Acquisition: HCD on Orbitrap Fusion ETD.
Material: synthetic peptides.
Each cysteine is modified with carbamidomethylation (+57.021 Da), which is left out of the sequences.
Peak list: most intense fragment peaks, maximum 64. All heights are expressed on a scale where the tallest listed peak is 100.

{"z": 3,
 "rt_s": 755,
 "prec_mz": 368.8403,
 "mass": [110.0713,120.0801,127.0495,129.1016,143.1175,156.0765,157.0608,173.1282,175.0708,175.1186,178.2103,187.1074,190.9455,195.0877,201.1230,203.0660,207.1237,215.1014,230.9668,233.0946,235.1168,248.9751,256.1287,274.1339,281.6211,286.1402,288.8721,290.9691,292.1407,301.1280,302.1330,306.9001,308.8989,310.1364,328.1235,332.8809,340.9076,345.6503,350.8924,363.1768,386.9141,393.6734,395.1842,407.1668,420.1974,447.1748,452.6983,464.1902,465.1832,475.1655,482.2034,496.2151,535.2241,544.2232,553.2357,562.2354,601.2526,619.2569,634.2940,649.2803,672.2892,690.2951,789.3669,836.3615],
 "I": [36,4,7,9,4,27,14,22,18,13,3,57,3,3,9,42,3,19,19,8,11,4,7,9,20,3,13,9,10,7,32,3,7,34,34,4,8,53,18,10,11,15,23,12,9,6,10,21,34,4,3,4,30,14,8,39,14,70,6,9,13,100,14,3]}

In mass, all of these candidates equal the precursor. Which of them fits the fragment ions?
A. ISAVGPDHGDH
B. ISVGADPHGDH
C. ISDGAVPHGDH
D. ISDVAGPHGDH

Pick D, ISDVAGPHGDH. Matched fragment ions of the b and y series: 7 for A, 9 for B, 11 for C and 14 for D.

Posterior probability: 0.99
Annotation:
* 690.2951 = y7
* 619.2569 = y6
* 187.1074 = int(DV-CO)
* 345.6503 = y7^2
* 203.0660 = int(SD)
* 562.2354 = y5
* 110.0713 = Imm-H
* 328.1235 = y3
* 465.1832 = y4
* 302.1330 = y9^3
* 156.0765 = y1
* 395.1842 = y8^2
* 173.1282 = a2
* 281.6211 = y5^2
* 215.1014 = int(DV)
* 175.0708 = int(SD-CO)
* 601.2526 = y6-H2O
* 789.3669 = y8
* 544.2232 = y5-H2O
* 672.2892 = y7-H2O
* 407.1668 = int(PHGD)
* 235.1168 = int(PH)
* 452.6983 = y9^2
* 292.1407 = int(GPH)
* 363.1768 = int(AGPH)
* 201.1230 = b2
* 233.0946 = y4^2
* 301.1280 = y6-H2O^2
* 127.0495 = y2-H2O^2
* 447.1748 = y4-H2O
* 496.2151 = y10^2
* 207.1237 = int(PH-CO)
* 195.0877 = int(HG)
* 286.1402 = int(DVA)